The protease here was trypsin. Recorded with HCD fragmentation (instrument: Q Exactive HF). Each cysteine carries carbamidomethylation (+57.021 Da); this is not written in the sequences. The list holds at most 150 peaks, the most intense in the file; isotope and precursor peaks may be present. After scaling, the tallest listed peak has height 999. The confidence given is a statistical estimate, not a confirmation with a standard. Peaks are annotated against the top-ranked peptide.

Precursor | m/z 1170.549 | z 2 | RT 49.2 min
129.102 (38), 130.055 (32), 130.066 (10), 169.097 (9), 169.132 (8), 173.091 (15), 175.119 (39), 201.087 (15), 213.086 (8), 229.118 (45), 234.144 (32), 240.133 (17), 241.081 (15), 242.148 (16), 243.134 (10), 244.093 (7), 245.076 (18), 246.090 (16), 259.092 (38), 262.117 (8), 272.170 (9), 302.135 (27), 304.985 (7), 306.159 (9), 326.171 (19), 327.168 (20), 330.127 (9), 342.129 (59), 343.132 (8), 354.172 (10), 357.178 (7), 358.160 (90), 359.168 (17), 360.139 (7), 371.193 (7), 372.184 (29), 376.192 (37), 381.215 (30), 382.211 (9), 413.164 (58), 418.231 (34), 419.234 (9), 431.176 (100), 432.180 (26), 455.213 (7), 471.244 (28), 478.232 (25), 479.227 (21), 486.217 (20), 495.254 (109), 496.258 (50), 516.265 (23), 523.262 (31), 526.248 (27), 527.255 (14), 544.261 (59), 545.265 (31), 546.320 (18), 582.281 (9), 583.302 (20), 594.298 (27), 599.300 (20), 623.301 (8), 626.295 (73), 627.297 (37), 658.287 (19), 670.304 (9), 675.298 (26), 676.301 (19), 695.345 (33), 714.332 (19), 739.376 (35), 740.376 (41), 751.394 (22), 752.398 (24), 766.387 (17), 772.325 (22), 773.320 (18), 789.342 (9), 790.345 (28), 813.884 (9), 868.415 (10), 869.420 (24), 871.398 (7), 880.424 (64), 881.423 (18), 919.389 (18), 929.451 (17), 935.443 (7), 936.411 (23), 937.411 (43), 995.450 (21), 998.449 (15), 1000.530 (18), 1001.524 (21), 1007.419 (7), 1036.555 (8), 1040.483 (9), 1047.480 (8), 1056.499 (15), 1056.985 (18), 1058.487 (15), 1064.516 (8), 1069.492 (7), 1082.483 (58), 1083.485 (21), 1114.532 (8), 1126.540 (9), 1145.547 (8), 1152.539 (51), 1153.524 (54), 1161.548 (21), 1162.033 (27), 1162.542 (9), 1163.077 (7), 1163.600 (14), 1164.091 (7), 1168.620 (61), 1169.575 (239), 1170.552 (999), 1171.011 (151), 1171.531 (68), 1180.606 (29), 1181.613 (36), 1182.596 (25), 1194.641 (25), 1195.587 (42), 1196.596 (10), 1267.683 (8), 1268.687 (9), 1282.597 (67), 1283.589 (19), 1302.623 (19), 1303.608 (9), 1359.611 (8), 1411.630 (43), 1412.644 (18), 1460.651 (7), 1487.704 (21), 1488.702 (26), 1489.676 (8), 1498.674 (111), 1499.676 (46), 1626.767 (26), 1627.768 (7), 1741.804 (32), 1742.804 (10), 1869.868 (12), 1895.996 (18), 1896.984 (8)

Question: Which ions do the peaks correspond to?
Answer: 175.12 y1, 376.19 y3, 523.26 y4, 594.30 y5, 695.35 y6, 766.39 y7, 880.42 y8, 995.45 y9, 1082.48 y10, 1282.60 y12, 1411.63 y13, 1498.67 y14, 1626.77 y15, 813.88 y15(2+), 1741.80 y16, 871.40 y16(2+), 1869.87 y17, 1056.50 y19(2+), 229.12 b2, 358.16 b3, 471.24 b4, 599.30 b5, 714.33 b6, 929.45 b8, 1058.49 b9, 359.17 y3-NH3, 1047.48 y19-H2O(2+), 582.28 b5-NH3, 1040.48 b9-H2O, 1161.55 parent-H2O(2+), 1162.03 parent-NH3(2+), 1170.55 parent(2+), 357.18 internal LQD, 371.19 internal ELQ, 486.22 internal DELQ, 881.42 y8 isotope, 1083.49 y10 isotope, 1162.54 parent-NH3(2+) isotope, 1412.64 y13 isotope, 1499.68 y14 isotope, 1627.77 y15 isotope, 1742.80 y16 isotope

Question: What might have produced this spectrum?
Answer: {"LDELQDKSESLSDNATAFSNR": "99%"}

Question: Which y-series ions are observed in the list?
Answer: y1, y3, y4, y5, y6, y7, y8, y9, y10, y12, y13, y14, y15, y16, y17 and y19.